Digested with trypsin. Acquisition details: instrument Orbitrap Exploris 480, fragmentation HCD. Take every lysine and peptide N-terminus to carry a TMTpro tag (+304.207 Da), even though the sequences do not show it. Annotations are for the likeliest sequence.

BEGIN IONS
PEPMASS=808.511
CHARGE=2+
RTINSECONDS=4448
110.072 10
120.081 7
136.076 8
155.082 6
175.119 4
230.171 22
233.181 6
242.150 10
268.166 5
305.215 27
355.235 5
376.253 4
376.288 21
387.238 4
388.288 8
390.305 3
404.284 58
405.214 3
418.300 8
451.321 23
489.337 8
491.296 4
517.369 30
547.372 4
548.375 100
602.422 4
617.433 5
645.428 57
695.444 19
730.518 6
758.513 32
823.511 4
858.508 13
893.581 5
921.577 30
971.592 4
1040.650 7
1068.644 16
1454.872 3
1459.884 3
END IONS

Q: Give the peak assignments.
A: 451.321 -> y1 +K, 548.375 -> y2 +P, 695.444 -> y3 +F, 858.508 -> y4 +Y, 971.592 -> y5 +I, 404.284 -> b1 +V, 517.369 -> b2 +I, 645.428 -> b3 +Q, 758.513 -> b4 +I, 921.577 -> b5 +Y, 1068.644 -> b6 +F, 376.288 -> a1, 617.433 -> a3, 730.518 -> a4, 893.581 -> a5, 1040.650 -> a6, 242.150 -> internal IQ, 355.235 -> internal IQI, 405.214 -> internal QIY, 120.081 -> Imm-F, 136.076 -> Imm-Y, 305.215 -> tag ion

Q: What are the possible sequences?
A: VIQIYFPK (prob. 0.99)

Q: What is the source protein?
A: Small ribosomal subunit protein mS22 (Mrps22, Q9CXW2), residues 191 to 198.

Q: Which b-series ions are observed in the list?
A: b1, b2, b3, b4, b5 and b6.

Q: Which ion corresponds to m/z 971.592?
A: At m/z 971.592 the ion is y5, which denotes the last 5 residues (IYFPK), charge 1+.

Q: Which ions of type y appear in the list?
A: y1, y2, y3, y4 and y5.